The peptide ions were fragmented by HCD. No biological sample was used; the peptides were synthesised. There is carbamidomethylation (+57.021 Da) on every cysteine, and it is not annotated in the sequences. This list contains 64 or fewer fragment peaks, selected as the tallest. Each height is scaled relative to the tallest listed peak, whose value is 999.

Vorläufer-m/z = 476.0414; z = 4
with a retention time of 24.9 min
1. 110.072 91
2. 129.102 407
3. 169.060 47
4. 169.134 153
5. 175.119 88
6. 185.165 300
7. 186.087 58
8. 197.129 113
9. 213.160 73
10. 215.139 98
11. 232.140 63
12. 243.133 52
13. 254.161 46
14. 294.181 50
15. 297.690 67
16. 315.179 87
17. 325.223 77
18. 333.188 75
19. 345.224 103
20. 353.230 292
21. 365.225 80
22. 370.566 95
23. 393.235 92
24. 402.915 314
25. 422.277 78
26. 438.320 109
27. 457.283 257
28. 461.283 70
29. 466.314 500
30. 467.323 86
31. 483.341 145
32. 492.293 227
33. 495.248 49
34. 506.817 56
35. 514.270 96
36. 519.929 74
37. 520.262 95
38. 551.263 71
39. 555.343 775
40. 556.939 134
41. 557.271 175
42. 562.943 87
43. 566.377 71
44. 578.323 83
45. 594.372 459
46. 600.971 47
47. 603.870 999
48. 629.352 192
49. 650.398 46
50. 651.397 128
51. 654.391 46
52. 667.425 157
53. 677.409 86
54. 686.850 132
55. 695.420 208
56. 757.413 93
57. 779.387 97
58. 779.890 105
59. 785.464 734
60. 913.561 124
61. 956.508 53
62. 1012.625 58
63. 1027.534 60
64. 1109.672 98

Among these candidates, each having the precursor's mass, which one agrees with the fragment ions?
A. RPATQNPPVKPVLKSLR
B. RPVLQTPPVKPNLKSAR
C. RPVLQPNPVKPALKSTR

B fits best. Totals of matched b and y ions: 2 for A, 21 for B and 7 for C.

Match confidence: 0.99
Fragment assignments: 175.119 (y1) | 333.188 (y3) | 461.283 (y4) | 785.464 (y7) | 393.235 (y7^2) | 913.561 (y8) | 457.283 (y8^2) | 1012.625 (y9) | 506.817 (y9^2) | 1109.672 (y10) | 555.343 (y10^2) | 370.566 (y10^3) | 603.870 (y11^2) | 402.915 (y11^3) | 654.391 (y12^2) | 254.161 (b2) | 353.230 (b3) | 466.314 (b4) | 594.372 (b5) | 297.690 (b5^2) | 695.420 (b6) | 315.179 (y3-H2O) | 677.409 (b6-H2O) | 438.320 (a4) | 566.377 (a5) | 667.425 (a6) | 169.134 (internal PV-CO) | 185.165 (internal VL-CO) | 197.129 (internal PV) | 213.160 (internal VL) | 294.181 (internal PPV) | 325.223 (internal PVK) | 422.277 (internal PPVK)